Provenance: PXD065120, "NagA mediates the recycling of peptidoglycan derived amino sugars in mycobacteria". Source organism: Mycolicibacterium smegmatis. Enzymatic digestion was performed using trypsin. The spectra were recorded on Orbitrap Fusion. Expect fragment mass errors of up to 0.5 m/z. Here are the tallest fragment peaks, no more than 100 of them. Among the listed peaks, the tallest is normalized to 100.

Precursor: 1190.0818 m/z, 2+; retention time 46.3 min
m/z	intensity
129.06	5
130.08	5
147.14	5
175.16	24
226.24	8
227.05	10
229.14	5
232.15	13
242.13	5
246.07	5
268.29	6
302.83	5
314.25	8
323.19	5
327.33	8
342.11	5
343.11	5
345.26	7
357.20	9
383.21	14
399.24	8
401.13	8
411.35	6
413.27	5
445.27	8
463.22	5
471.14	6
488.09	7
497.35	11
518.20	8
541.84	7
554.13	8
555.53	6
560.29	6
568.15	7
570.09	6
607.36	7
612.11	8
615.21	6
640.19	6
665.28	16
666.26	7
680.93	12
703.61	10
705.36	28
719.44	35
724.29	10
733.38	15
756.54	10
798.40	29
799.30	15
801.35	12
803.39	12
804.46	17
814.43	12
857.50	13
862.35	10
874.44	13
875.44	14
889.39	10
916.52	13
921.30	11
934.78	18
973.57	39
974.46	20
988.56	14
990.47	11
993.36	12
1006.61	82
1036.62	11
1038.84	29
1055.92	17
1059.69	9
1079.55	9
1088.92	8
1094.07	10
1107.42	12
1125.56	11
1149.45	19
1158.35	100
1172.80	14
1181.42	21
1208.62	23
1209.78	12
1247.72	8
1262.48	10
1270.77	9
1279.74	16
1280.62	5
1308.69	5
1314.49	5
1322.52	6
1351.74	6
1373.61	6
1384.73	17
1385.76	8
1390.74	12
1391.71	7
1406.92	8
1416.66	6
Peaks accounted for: 175.16 = y1; 229.14 = y2-NH3; 246.07 = y2; 383.21 = y3 or b4-H2O; 401.13 = b4; 497.35 = y4; 705.36 = y6; 724.29 = a7; 804.46 = y7; 814.43 = y16++; 857.50 = y8-H2O; 875.44 = y8; 916.52 = y18++; 988.56 = y9; 1208.62 = y11; 1209.78 = y11 M+1; 1279.74 = y12; 1280.62 = y12 M+1; 1373.61 = b14-H2O; 1416.66 = y13
Interpretation: FGVPM[+15.9949]GFGGPHAGYLAVHANHAR
Reliability: 99%
Competing matches: none close
Mods: oxidation on M5 | Elemental formula: C108H155N33O27S | Calculated mass: 2378.1491 Da | Error: -0.0 ppm | From protein: Glycine dehydrogenase (decarboxylating) (gcvP, A0QYF7) | Organism: Mycolicibacterium smegmatis | Residues the ladder does not order: F1-P4, G6-F7, G8-P10, G13-Y14, H18-A19, N20-H21